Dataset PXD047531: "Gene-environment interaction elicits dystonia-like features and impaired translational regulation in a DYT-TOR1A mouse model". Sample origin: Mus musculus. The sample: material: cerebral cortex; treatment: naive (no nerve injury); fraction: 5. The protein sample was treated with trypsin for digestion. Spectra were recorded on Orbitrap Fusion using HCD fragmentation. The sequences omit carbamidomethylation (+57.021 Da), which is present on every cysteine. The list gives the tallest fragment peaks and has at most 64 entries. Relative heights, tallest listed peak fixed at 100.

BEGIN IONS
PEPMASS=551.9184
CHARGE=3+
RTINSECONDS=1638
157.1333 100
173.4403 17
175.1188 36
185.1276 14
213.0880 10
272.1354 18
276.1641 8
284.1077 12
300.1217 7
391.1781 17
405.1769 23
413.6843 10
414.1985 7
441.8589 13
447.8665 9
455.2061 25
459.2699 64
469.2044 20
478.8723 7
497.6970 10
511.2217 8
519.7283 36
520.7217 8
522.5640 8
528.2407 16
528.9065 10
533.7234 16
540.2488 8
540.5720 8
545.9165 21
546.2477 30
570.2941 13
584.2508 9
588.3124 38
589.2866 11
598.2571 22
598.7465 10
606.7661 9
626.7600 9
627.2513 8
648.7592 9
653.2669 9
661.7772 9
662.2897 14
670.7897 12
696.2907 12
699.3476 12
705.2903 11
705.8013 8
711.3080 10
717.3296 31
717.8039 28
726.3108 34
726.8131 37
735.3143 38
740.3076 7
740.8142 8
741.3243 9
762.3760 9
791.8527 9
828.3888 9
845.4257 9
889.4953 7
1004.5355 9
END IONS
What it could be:
1) AIEQSIEQEEGLNR + a calcium ion in place of two protons (+37.947 Da) (site open) - 90%
From protein: Syntaxin-1B (Stx1b, P61264) | Protein's organism: Mus musculus | Neutral mass: 1652.733 Da
Fragment ions:
| m/z | ion |
|---|---|
| 175.12 | y1 +R |
| 459.27 | y4 +GLN |
| 588.31 | y5 +E |
| 845.43 | y7 +QE |
| 606.77 | y10^2 +SIE(+37.95) |
| 670.79 | y11^2 +Q |
| 735.31 | y12^2 +E |
| 791.85 | y13^2 +I |
| 528.24 | y13^3 |
| 185.13 | b2 +AI |
| 272.14 | y2-17 |
| 570.29 | y5-18 |
| 699.35 | y6-18 |
| 828.39 | y7-17 |
| 414.20 | y7-18^2 |
| 497.70 | y8-18^2 |
| 598.26 | y10-17^2 |
| 661.78 | y11-18^2 |
| 662.29 | y11-17^2 |
| 726.31 | y12-18^2 |
| 726.81 | y12-17^2 |
| 157.13 | a2 |
| 545.92 | p-18^3 |
| 546.25 | p-17^3 |